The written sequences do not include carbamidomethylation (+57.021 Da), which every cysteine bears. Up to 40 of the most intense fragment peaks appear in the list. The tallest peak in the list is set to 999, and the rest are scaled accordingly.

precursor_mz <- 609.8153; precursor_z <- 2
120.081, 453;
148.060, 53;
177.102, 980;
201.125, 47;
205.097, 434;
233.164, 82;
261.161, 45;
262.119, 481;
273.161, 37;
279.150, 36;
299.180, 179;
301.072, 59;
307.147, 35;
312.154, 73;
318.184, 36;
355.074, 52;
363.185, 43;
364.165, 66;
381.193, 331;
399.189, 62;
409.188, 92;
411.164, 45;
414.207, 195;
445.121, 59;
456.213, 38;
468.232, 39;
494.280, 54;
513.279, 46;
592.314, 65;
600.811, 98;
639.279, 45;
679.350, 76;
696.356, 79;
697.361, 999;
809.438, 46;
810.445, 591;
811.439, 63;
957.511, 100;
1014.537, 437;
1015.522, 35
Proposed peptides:
1. GFGFISPVDGSK[Label:13C(6)15N(2)], confident
Mods: a heavy SILAC label on K12; Precursor error: -0.9 ppm; Matched intensity: 88%; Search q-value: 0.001; Neutral mass: 1217.616 Da; Residues the ladder does not order: G1-F2, S6-P7, G10-K12
Fragment assignments: 299.180 -> y(3) | 414.207 -> y(4) | 513.279 -> y(5) | 697.361 -> y(7) | 810.445 -> y(8) | 957.511 -> y(9) | 1014.537 -> y(10) | 205.097 -> b(2) | 262.119 -> b(3) | 409.188 -> b(4) | 592.314 -> y(6)-18 | 679.350 -> y(7)-18 | 177.102 -> a(2) | 381.193 -> a(4) | 600.811 -> parent-18(2+) | 201.125 -> internal-IS | 233.164 -> internal-FI-28 | 261.161 -> internal-FI | 312.154 -> internal-PVD | 318.184 -> internal-GFI | 399.189 -> internal-SPVD | 456.213 -> internal-PVDGS | 120.081 -> immonium F | 811.439 -> y(8) M+1

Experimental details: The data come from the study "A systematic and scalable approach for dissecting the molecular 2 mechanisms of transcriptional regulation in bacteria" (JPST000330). The sample material stems from Escherichia coli. Enzyme: trypsin. Fragment spectra were generated by HCD and measured on LTQ Orbitrap Elite.